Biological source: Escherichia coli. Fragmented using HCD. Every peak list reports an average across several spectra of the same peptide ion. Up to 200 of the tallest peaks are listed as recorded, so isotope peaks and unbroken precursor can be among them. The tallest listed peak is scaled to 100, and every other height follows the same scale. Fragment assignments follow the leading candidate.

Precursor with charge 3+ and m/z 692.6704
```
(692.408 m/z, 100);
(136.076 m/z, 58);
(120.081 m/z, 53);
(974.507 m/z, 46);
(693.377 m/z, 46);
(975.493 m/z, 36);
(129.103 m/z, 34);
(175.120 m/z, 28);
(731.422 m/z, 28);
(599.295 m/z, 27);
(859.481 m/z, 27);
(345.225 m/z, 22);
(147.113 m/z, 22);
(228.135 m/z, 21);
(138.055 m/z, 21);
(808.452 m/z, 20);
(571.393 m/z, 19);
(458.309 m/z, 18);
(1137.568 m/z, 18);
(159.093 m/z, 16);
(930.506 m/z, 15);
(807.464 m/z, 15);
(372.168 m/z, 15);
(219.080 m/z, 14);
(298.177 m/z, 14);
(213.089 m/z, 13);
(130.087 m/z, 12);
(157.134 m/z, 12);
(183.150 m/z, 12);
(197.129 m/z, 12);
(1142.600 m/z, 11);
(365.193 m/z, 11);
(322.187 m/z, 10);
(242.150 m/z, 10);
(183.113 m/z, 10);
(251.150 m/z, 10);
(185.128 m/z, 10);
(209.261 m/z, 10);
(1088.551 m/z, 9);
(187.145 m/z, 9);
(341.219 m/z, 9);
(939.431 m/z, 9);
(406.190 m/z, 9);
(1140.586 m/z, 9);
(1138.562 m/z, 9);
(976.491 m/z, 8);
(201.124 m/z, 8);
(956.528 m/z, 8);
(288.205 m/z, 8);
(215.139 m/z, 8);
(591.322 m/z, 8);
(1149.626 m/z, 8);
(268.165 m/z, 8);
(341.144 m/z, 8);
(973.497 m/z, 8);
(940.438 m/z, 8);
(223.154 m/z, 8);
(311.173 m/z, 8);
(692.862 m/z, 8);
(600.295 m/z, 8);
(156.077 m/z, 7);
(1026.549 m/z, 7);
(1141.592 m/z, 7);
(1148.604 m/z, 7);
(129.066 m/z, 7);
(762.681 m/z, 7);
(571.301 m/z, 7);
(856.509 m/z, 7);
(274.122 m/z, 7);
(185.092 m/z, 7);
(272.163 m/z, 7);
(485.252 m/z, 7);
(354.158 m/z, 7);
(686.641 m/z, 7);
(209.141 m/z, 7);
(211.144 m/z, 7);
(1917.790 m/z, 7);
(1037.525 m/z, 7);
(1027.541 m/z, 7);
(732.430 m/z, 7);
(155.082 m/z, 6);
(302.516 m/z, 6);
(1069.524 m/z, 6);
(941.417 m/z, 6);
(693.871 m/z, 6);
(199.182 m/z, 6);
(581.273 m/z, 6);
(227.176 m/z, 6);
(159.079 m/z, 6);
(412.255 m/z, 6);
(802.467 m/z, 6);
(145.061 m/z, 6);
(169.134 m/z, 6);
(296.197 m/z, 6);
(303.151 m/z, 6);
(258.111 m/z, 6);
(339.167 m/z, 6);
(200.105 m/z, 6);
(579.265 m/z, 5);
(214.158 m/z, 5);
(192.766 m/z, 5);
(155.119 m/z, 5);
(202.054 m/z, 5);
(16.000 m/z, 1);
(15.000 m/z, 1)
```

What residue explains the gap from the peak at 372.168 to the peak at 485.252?
A difference of 113.084 is observed; it matches leucine or isoleucine (L/I), residue mass 113.084.

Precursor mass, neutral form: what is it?
2074.989 Da, from (m/z − 1.00728) × 3.

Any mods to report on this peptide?
Yes, as follows: deamidation on N10 and carbamidomethylation on C13.

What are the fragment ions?
y1 +R (175.120), y2 +L (288.205), y3 +G (345.225), y4 +L (458.309), y5 +L (571.393), y6 +C(+57.02) (731.422), y7 +A (802.467), y8 +G (859.481), y9 +N(+0.98) (974.507), y10 +Y (1137.568), b3 +FSH (372.168), b4 +L (485.252), b5 +N (599.295), b7^2 +PD (406.190), b8 +Q (939.431), b3-18 (354.158), a5 (571.301), internal-PDQ (341.144), internal-HLN (365.193), Imm-F (120.081), Imm-Y (136.076), b5 iso1 (600.295), y6 iso1 (732.430), b8 iso1 (940.438), y10 iso1 (1138.562)

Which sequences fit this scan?
#1 FSHLNPDQYN(+0.98)GAC(+57.02)LLGLR (near certain, 99%)

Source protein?
Phosphate acyltransferase (plsX, P27247), residues 281 to 298.

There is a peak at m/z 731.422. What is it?
Ion y6 is the peak at m/z 731.422: the last 6 residues (CLLGLR), charge 1+.